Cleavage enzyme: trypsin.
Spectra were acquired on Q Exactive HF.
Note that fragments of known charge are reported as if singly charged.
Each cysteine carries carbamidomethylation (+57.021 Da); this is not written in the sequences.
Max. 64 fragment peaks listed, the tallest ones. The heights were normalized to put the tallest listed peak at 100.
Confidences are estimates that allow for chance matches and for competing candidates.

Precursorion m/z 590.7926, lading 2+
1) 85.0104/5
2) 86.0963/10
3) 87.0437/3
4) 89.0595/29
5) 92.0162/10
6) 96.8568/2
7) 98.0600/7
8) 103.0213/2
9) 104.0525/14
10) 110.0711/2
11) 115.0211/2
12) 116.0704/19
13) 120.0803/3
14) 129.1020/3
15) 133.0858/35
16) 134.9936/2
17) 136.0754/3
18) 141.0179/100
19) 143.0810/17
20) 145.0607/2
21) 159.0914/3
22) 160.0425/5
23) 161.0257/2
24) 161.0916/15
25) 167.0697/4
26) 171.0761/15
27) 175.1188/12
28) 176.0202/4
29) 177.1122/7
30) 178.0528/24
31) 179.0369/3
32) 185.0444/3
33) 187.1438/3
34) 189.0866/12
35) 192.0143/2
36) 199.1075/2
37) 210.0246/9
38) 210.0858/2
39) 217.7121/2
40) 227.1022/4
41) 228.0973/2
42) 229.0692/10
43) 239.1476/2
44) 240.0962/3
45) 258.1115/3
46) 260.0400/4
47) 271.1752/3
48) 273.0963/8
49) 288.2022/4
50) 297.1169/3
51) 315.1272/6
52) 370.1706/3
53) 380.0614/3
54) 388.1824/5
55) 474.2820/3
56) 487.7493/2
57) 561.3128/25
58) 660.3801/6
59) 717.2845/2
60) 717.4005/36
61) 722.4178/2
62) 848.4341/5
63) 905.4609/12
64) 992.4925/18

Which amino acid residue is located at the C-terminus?
Arginine, written R.

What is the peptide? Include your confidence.
  STSGMGVSWIR 99%

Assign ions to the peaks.
y6 717.4005; y4 561.3128; y9 992.4925; b2-H2O 171.0761; a2 161.0916; M immonium 104.0525; b2 189.0866; y8 905.4609; y1 175.1188; L/I immonium 86.0963; b4-H2O 315.1272; y5 660.3801; y7 848.4341; y2 288.2022; y3 474.2820; b3-H2O 258.1115; W immonium 159.0914; y2-NH3 271.1752; y9-H2O 2+ 487.7493

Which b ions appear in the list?
b2.

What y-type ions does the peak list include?
y1, y2, y3, y4, y5, y6, y7, y8 and y9.

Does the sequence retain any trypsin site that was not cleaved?
None.